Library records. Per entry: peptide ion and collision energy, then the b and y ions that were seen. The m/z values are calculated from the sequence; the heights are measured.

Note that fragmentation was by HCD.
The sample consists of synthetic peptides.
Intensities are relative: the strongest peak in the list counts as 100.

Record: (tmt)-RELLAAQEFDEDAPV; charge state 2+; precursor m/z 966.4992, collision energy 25
215.14 45 y2
286.18 4 y3
386.27 1 b1
515.31 1 b2
570.83 3 b8 2+
628.40 2 b3
644.37 2 b9 2+
701.88 29 b10 2+
741.48 3 b4
766.40 8 b11 2+
812.52 4 b5
823.91 100 b12 2+
859.43 75 b13 2+
883.56 3 b6
907.96 8 b14 2+
1011.61 3 b7
1140.66 3 b8
1287.73 2 b9
1402.75 2 b10
1531.80 1 b11
1646.82 3 b12
1717.86 9 b13

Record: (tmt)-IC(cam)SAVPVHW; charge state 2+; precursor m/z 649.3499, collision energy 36
205.10 2 y1
342.16 28 y2
343.25 6 b1
503.28 5 b2
538.28 5 y4
547.30 2 b8 2+
590.32 11 b3
661.35 56 b4
760.42 100 b5
857.48 9 b6
956.54 34 b7

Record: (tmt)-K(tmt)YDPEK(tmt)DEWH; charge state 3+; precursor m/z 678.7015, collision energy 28
156.08 18 y1
342.16 3 y2
433.26 100 b3 2+
471.20 2 y3
546.31 1 b5 2+
585.29 19 y7 2+
724.94 1 b6 2+
782.45 6 b7 2+
846.97 7 b8 2+
865.52 12 b3
940.01 13 b9 2+
943.48 1 y5
1169.58 21 y7

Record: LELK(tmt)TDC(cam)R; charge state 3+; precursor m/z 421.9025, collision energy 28
175.12 25 y1
243.13 30 b2
335.15 100 y2
450.18 6 y3
454.74 30 y5 2+
511.29 87 y6 2+
545.29 2 b7 2+
551.22 21 y4
575.81 51 y7 2+

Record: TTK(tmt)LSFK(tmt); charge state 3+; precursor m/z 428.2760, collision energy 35
203.10 9 b2
262.18 3 y2 2+
337.23 2 b4 2+
376.28 84 y1
523.34 100 y2
540.86 38 y5 2+
560.36 64 b3
591.39 6 y6 2+
610.38 94 y3
673.44 3 b4
723.46 16 y4
760.48 2 b5

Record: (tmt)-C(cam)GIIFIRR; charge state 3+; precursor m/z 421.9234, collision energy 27
166.11 2 y2 2+
175.12 79 y1
222.66 8 y3 2+
296.19 26 y4 2+
331.22 10 y2
352.73 22 y5 2+
390.20 8 b1
409.27 1 y6 2+
437.78 13 y7 2+
444.30 22 y3
447.22 54 b2
545.33 62 b7 2+
560.31 100 b3
591.37 28 y4
673.39 29 b4
704.46 5 y5
820.46 9 b5
933.54 3 b6

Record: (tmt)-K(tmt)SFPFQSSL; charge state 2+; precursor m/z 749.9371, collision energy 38
132.10 5 y1
219.13 13 y2
306.17 3 y3
434.22 2 y4
459.79 18 b4 2+
533.33 62 b5 2+
587.43 19 b1
597.36 100 b6 2+
640.87 41 b7 2+
674.46 17 b2
678.35 9 y6
684.39 14 b8 2+
821.53 27 b3
825.41 2 y7
918.58 1 b4
1065.65 14 b5
1193.71 6 b6

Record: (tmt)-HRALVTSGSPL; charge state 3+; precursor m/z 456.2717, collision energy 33
132.10 4 y1
229.15 77 y2
316.19 1 y3
354.23 3 b4 2+
367.23 1 b1
403.76 4 b5 2+
454.29 9 b6 2+
497.80 13 b7 2+
526.31 65 b8 2+
569.83 100 b9 2+
660.36 26 y7
1051.62 3 b8

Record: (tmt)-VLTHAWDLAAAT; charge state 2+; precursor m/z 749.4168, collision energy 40
120.07 2 y1
191.10 1 y2
329.24 7 b1
442.32 9 b2
469.28 7 b6 2+
526.79 100 b7 2+
543.37 25 b3
583.33 7 b8 2+
618.85 3 b9 2+
680.43 9 b4
751.47 7 b5
1052.57 2 b7

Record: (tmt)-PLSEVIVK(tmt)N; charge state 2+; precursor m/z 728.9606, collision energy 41
440.31 18 b2
490.32 31 y2
527.34 20 b3
589.39 23 y3
656.38 91 b4
662.93 13 b8 2+
702.47 12 y4
755.45 100 b5
801.54 10 y5
868.53 87 b6
967.60 45 b7
1017.61 12 y7

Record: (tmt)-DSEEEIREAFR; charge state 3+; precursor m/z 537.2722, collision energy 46
175.12 100 y1
322.19 11 y2
339.69 4 y5 2+
345.20 31 b1
393.22 31 y3
396.23 59 y6 2+
432.23 31 b2
460.75 10 y7 2+
522.27 37 y4
525.27 12 y8 2+
544.77 11 b7 2+
561.27 59 b3
609.30 14 b8 2+
633.31 22 y10 2+
644.81 8 b9 2+
690.31 49 b4
718.35 2 b10 2+
819.36 29 b5
932.44 4 b6